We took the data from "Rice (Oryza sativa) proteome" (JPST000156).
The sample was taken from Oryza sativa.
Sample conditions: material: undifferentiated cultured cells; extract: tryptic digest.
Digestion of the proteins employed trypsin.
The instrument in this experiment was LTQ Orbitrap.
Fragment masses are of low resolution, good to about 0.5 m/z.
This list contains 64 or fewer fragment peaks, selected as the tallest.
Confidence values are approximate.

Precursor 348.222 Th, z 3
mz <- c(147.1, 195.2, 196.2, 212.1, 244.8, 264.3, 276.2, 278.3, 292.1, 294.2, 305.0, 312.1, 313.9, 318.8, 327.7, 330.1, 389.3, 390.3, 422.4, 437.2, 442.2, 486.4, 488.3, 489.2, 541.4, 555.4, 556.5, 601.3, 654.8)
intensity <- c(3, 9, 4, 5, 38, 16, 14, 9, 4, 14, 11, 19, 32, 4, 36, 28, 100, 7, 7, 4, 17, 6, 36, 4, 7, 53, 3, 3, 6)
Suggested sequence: AKIEIVLEK, high, 99%
Calculated mass: 1041.6434 Da
Intensity explained: 69%
Bonds covered: 7 of 8
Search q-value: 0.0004
Measured neutral mass: 1041.644 Da
Residues the ladder does not order: I3-E4
Fragment assignments:
| m/z | ion |
|---|---|
| 147.1 | y1 |
| 195.2 | y3^2 |
| 244.8 | y4^2 |
| 276.2 | y2 |
| 278.3 | b5^2 |
| 327.7 | b6^2 |
| 389.3 | y3 |
| 390.3 | y3 M+1 |
| 422.4 | y7^2 |
| 442.2 | b4 |
| 486.4 | y8^2 |
| 488.3 | y4 |
| 489.2 | y4 M+1 |
| 555.4 | b5 |
| 556.5 | b5 M+1 |
| 601.3 | y5 |